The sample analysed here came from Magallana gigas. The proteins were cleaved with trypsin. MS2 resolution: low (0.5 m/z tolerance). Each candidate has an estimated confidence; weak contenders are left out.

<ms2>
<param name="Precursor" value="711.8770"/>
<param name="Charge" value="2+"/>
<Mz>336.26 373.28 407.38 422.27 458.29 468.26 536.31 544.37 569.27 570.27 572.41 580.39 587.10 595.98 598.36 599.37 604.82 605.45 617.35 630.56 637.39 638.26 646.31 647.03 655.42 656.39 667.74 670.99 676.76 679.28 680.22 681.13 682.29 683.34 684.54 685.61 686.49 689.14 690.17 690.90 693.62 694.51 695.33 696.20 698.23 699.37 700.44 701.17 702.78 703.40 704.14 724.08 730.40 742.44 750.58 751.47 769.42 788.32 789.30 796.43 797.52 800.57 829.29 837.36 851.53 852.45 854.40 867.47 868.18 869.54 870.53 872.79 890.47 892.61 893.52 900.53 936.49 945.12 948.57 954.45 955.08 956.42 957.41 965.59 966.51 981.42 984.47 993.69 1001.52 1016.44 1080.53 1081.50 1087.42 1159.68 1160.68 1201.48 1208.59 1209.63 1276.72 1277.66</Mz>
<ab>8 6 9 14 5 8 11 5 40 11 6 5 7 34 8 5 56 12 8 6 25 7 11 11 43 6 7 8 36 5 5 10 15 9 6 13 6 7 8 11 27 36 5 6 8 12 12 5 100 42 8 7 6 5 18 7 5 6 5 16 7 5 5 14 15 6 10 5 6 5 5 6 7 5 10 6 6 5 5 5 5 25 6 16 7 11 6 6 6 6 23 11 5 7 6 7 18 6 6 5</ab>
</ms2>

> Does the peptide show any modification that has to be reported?
No reportable modification.

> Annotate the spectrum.
* 407.38 = y_3
* 536.31 = y_4
* 637.39 = y_5
* 750.58 = y_6
* 851.53 = y_7
* 965.59 = y_8
* 1080.53 = y_9
* 1208.59 = y_10
* 604.82 = y_10²⁺
* 655.42 = y_11²⁺
* 458.29 = b_4
* 572.41 = b_5
* 1016.44 = b_9
* 1276.72 = b_11
* 948.57 = y_8-NH3
* 595.98 = y_10-H2O²⁺
* 646.31 = y_11-H2O²⁺
* 769.42 = b_7-NH3
* 869.54 = b_8-H2O
* 544.37 = a_5
* 702.78 = parent-H2O²⁺
* 638.26 = y_5 isotope
* 751.47 = y_6 isotope
* 852.45 = y_7 isotope
* 966.51 = y_8 isotope
* 1081.50 = y_9 isotope
* 1209.63 = y_10 isotope
* 1277.66 = b_11 isotope

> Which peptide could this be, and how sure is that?
ITQDNTITEFIK - highly likely